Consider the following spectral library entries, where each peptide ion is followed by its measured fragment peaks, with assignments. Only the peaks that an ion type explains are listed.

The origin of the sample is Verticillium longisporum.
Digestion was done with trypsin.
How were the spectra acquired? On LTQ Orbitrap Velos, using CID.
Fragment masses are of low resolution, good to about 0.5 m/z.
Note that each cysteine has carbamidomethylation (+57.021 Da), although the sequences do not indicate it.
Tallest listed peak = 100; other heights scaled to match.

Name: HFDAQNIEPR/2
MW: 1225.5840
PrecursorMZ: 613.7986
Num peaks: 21
257.12 9 a2
272.22 47 y2
285.26 40 b2
382.13 12 b3-18
400.17 10 b3
471.39 8 b4
514.47 4 y4
545.34 4 y9^2
599.29 8 b5
628.48 11 y5
713.42 6 b6
756.53 7 y6
808.45 8 b7-18
826.36 12 b7
827.44 27 y7
937.50 5 b8-18
942.51 100 y8
943.56 7 y8 isotope
955.53 55 b8
1089.50 39 y9
1090.68 5 y9 isotope
Reliability: near certain